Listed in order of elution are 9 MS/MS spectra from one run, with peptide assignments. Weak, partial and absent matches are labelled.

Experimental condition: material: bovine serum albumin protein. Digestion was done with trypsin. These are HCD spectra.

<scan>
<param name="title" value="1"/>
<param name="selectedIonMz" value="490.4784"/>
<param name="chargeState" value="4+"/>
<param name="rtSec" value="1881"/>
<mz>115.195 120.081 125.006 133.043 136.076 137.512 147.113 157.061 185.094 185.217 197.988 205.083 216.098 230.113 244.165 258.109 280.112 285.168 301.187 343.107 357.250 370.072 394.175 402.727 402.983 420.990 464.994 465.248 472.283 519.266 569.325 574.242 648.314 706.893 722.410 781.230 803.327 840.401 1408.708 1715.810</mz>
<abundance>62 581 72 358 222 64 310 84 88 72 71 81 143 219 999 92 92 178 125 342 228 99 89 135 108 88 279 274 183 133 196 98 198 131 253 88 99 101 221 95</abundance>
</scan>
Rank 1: NEC(+57.02)FLSH(+57.02)KDDSPDLPK
Confidence in the match: outside chance, 25%
Other candidates: NEC(+57.02)FLSHK(+57.02)DDSPDLPK (outside chance, 20%); NEC(+57.02)FLSHKDD(+57.02)SPDLPK (outside chance, 10%); NEC(+57.02)FLSHKD(+57.02)DSPDLPK (outside chance, 10%)
Marked peaks (best match):
147.11 y1
244.17 y2
357.25 y3
472.28 y4
569.33 y5
285.17 y5++
648.31 y11++
1408.71 y12
519.27 y13+++
1715.81 y14
216.10 a2
185.09 internal-SP
120.08 imm. F
133.04 imm. C(cam)

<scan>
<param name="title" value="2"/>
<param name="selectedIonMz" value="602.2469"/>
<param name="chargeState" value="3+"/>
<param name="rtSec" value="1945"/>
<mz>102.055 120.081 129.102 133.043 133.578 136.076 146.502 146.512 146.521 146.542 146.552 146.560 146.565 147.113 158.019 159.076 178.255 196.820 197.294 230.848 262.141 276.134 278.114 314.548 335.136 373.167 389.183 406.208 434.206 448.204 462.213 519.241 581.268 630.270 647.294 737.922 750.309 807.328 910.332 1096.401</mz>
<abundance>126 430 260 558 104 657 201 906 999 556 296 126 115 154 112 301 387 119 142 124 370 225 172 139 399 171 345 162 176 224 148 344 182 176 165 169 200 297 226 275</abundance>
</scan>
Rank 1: YNGVFQEC(+57.02)C(+57.02)QAE(+57.02)DK
Confidence in the match: favoured, 70%
Other candidates: none close
Marked peaks:
147.11 y1
262.14 y2
448.20 y3
519.24 y4
647.29 y5
807.33 y6
1096.40 y8
278.11 b2
335.14 b3
434.21 b4
581.27 b5
129.10 y1-H2O
630.27 y5-NH3
406.21 a4
102.06 imm. E
120.08 imm. F
133.04 imm. C(cam)
136.08 imm. Y

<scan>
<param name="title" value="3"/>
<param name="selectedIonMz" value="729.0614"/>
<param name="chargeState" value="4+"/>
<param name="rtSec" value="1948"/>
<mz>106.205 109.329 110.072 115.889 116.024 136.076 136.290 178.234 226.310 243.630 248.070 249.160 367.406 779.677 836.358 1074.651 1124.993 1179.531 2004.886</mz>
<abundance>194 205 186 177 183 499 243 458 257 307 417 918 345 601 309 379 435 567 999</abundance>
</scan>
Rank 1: SC(+57.02)ESNSPFPVHPGTPEC(+57.02)C(+57.02)TH(+57.02)EGLEK
Confidence in the match: outside chance, 15%
Other candidates: SC(+57.02)ESNSPFPVHPGTPE(+57.02)C(+57.02)C(+57.02)THEGLEK (outside chance, 5%); SC(+57.02)ESNSPFPVHPGTPEC(+57.02)C(+57.02)THE(+57.02)GLEK (outside chance, 5%); SC(+57.02)ESNSPFPVHPGTPEC(+57.02)C(+57.02)THEGLE(+57.02)K (outside chance, 5%)
Marked peaks (best match):
836.36 y14++
2004.89 y17
1124.99 y19++
248.07 b2
110.07 imm. H

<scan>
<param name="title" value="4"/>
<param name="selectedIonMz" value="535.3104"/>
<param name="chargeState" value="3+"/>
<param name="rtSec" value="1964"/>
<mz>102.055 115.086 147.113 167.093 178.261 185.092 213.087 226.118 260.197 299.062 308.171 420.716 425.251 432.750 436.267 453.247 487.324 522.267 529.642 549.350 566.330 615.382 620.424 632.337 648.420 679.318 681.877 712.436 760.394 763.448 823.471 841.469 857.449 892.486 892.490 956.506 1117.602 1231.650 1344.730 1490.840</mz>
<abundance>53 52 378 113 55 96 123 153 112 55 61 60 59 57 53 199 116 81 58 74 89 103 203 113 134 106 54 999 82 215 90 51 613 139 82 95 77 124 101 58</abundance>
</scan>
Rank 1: LKH(+57.02)LVDEPQNLIK
Confidence in the match: uncertain, 50%
Other candidates: (+57.02)-LKHLVDEPQNLIK (outside chance, 20%)
Marked peaks (best match):
147.11 y1
260.20 y2
487.32 y4
615.38 y5
712.44 y6
956.51 y8
681.88 y11++
1490.84 y12
436.27 b3
549.35 b4
648.42 b5
763.45 b6
892.49 b7
1117.60 b9
1231.65 b10
1344.73 b11
823.47 y7-H2O
620.42 a5
226.12 internal-PQ
308.17 internal-H(+57.02)L
453.25 internal-PQNL
522.27 internal-H(+57.02)LVD
566.33 internal-PQNLI
102.06 imm. E

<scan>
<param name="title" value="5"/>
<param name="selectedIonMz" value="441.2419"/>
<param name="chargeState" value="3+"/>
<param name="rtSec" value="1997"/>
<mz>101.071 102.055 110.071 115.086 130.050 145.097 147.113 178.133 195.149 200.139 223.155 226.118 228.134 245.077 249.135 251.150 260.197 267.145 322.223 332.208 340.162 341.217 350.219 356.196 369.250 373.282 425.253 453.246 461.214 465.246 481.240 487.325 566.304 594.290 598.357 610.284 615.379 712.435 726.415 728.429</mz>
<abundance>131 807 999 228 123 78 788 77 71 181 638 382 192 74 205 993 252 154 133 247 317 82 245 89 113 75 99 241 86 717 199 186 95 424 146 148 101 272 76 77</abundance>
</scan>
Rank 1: HLVDEP(+15.99)QNLIK
Confidence in the match: favoured, 70%
Other candidates: none close
Marked peaks:
147.11 y1
260.20 y2
373.28 y3
487.33 y4
615.38 y5
728.43 y6
251.15 b2
350.22 b3
465.25 b4
594.29 b5
598.36 y5-NH3
332.21 b3-H2O
223.16 a2
322.22 a3
200.14 internal-NL-CO
228.13 internal-NL
245.08 internal-DE
341.22 internal-NLI
356.20 internal-QNL
101.07 imm. Q
102.06 imm. E
110.07 imm. H

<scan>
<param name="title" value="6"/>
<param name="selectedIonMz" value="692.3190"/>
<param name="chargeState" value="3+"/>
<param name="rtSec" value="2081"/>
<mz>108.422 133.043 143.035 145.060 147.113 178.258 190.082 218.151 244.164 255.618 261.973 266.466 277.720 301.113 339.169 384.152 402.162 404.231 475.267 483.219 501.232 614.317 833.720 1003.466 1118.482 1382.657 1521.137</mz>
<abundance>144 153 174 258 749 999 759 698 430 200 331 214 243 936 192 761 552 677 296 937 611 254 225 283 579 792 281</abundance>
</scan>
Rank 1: (+57.02)-DQTVIQNTDGNNNEAWAK
Confidence in the match: favoured, 70%
Other candidates: none close
Marked peaks:
147.11 y1
218.15 y2
404.23 y3
475.27 y4
1003.47 y9
1118.48 y10
301.11 b2
402.16 b3
501.23 b4
614.32 b5
384.15 b3-H2O
483.22 b4-H2O
145.06 a1

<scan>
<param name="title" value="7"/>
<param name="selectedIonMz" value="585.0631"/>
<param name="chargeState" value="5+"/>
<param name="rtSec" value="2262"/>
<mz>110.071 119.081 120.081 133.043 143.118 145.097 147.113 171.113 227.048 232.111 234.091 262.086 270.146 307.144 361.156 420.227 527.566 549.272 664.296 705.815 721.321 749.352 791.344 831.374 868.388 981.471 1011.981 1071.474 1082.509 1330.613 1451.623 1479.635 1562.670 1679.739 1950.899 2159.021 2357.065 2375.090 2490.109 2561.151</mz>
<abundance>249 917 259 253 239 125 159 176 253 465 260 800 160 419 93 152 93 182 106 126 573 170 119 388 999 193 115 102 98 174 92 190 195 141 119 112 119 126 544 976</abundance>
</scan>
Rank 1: TC(+57.02)VADESHAGC(+57.02)EKSLH(+57.02)TLFGDELC(+57.02)K
Confidence in the match: outside chance, 25%
Other candidates: TC(+57.02)VADESHAGC(+57.02)EK(+57.02)SLHTLFGDELC(+57.02)K (outside chance, 15%); TC(+57.02)VADESH(+57.02)AGC(+57.02)EKSLHTLFGDELC(+57.02)K (outside chance, 15%); TC(+57.02)VADESHAGC(+57.02)E(+57.02)KSLHTLFGDELC(+57.02)K (outside chance, 10%)
Marked peaks (best match):
147.11 y1
307.14 y2
420.23 y3
549.27 y4
664.30 y5
721.32 y6
868.39 y7
981.47 y8
1082.51 y9
1950.90 y16
2159.02 y18
749.35 y19+++
2375.09 y20
2490.11 y21
2561.15 y22
1330.61 y23++
262.09 b2
361.16 b3
2357.07 y20-H2O
234.09 a2
143.12 internal-VA-CO
171.11 internal-VA
110.07 imm. H
120.08 imm. F
133.04 imm. C(cam)

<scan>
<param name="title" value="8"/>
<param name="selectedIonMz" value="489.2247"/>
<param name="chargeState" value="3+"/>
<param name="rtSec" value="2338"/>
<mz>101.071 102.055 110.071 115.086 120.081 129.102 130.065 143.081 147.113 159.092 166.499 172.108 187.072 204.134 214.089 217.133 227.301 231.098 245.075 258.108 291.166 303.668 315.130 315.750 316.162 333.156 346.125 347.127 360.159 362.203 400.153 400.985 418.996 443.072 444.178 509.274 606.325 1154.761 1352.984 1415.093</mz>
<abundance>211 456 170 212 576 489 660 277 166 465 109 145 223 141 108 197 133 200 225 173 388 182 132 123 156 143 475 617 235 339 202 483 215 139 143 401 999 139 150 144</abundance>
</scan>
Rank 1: (+57.02)-AADETWEPFASGK
Confidence in the match: outside chance, 25%
Other candidates: AADE(+57.02)TWEPFASGK (outside chance, 20%); AAD(+57.02)ETWEPFASGK (outside chance, 15%); AADETWE(+57.02)PFASGK (outside chance, 10%)
Marked peaks (best match):
147.11 y1
204.13 y2
291.17 y3
362.20 y4
509.27 y5
606.33 y6
303.67 y6++
315.13 b3
129.10 y1-H2O
101.07 a1
172.11 a2
346.13 internal-DET
102.06 imm. E
120.08 imm. F
159.09 imm. W

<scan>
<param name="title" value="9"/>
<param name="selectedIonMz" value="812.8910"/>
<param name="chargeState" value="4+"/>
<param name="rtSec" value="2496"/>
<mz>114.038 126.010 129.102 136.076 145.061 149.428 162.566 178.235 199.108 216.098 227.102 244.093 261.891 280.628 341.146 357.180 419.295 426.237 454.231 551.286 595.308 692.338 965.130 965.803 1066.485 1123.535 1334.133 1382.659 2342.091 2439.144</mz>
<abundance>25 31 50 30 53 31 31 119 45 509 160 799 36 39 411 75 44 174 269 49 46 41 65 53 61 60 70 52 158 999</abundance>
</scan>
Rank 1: (+57.02)-DAIPENLPPLTADFAEDKDVC(+57.02)KNYQEAK
Confidence in the match: outside chance, 35%
Other candidates: D(+57.02)AIPENLPPLTADFAEDKDVC(+57.02)KNYQEAK (outside chance, 5%)
Marked peaks (best match):
1382.66 y11
1066.49 y18++
2342.09 y20
2439.14 y21
244.09 b2
357.18 b3
454.23 b4
129.10 y1-H2O
145.06 a1
216.10 a2
426.24 a4
199.11 internal-PE-CO
227.10 internal-PE
341.15 internal-PEN
595.31 internal-PPLTAD
136.08 imm. Y